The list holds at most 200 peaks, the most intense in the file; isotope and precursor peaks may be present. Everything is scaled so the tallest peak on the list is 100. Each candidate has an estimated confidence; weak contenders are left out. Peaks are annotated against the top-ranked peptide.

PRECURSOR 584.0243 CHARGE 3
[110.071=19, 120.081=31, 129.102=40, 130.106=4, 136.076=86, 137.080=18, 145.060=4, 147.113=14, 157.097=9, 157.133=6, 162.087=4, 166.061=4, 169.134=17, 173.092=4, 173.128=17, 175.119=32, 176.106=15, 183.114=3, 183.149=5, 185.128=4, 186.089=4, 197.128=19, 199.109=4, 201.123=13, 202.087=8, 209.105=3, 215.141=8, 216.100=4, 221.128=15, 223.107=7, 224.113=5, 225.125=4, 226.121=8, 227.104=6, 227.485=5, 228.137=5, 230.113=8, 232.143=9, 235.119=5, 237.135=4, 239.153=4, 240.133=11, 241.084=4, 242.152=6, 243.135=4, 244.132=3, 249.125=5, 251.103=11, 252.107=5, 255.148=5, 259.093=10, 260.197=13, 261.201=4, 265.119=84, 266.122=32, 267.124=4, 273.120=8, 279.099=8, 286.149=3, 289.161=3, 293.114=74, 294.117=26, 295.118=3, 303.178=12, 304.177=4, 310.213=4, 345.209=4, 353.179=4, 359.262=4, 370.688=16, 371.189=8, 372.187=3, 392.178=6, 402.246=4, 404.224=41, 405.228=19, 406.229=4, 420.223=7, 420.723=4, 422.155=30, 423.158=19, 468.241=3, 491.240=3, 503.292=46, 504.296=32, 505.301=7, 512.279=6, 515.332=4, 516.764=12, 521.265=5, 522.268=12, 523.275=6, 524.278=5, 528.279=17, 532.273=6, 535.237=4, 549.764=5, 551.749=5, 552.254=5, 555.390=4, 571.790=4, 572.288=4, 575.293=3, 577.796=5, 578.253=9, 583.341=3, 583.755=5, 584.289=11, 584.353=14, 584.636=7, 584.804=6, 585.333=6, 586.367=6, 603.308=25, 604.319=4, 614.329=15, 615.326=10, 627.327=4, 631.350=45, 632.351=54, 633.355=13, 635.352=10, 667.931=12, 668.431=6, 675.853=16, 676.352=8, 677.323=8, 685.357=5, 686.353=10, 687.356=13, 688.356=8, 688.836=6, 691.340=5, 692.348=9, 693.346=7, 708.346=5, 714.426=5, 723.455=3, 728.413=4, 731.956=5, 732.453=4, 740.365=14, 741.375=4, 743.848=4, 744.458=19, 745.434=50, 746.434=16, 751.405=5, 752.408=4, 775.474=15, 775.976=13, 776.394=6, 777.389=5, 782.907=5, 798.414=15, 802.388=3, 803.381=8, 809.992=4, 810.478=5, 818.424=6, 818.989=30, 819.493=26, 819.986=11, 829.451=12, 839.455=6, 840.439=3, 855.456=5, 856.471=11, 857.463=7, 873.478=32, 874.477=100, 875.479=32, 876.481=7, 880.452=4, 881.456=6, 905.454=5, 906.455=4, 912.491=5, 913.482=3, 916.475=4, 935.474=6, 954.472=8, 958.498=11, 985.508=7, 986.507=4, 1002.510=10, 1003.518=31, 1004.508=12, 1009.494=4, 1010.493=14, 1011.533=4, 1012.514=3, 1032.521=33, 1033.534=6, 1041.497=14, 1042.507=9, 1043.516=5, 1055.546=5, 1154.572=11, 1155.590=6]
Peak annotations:
147.11 y1+ +K
260.20 y2+ +L
359.26 y3+ +V
555.39 y5+ +PV
667.93 y12++
731.96 y13++ +Q
775.47 y14++ +S
818.99 y15++ +S
201.12 b2+ +IS
129.10 y1-H2O+
809.99 y15-H2O++
810.48 y15-NH3++
183.11 b2-H2O+
173.13 a2+
130.11 y1-H2O+ isotope
261.20 y2+ isotope
668.43 y12++ isotope
732.45 y13++ isotope
775.98 y14++ isotope
819.49 y15++ isotope
Potential peptides:
- ISSQGVLRPEKPVVLK: very likely
Mods: none | Chemical formula: C79H140N22O22 | Monoisotopic mass: 1749.0513 Da | Precursor error: -0.1 ppm | Matched intensity: 10% | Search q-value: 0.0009 | Precursor neutral mass: 1749.051 Da
Likely co-fragmented peptide: FTQDTQPHYIYSPR, charge 3, m/z 584.95; its peaks: y1+ 175.12, b2+ 249.13, y4+ 522.27, y5+ 635.35, y6+ 798.41, y7+ 935.47, y8+ 1032.52

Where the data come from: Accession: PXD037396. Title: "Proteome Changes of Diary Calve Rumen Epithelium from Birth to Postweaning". Sample origin: Bos taurus. The sample: strain: Holstein; material: rumen epithelium. Digest: trypsin. Measured on Q Exactive HF (HCD).